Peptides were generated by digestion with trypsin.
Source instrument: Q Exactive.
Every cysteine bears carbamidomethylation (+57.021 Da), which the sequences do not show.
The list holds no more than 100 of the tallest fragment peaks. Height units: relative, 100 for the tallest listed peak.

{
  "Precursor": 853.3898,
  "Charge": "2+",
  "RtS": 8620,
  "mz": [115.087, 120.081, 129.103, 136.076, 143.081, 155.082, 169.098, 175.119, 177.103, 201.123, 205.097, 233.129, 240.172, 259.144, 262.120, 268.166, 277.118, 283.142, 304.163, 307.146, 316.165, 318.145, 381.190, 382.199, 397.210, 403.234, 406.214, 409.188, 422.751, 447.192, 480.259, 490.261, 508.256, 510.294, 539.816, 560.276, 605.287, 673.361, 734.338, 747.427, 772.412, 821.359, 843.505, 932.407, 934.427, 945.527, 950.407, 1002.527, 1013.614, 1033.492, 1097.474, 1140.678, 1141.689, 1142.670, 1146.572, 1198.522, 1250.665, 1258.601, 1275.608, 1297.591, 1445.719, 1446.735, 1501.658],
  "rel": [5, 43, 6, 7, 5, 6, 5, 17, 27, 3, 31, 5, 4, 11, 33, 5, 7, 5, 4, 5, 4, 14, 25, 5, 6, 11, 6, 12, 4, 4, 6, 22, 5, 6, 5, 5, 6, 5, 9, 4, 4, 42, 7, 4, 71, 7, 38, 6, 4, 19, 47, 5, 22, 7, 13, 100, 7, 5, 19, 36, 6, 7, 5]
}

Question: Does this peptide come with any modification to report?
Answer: No, nothing to report.

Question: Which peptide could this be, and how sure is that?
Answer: GFGFVTFESEDSVER
Probability: 99%
Other contenders: none

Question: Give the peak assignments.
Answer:
120.081 immonium F
175.119 y1
177.103 a2
201.123 internal VT
205.097 b2
262.120 b3
277.118 internal FE
304.163 y2
381.190 a4
403.234 y3
409.188 b4
480.259 a5
490.261 y4
508.256 b5
605.287 y5
734.338 y6
821.359 y7
932.407 y8-H2O
950.407 y8
1097.474 y9
1198.522 y10
1297.591 y11

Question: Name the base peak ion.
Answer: m/z 1198.522 is labelled y10, which refers to the last 10 residues (TFESEDSVER), charge 1+.

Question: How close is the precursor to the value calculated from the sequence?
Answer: Against the calculated m/z of 853.3888, the error is +1.1 ppm.

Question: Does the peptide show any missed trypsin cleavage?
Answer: Missed cleavages: none.

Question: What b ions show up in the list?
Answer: b2, b3, b4 and b5.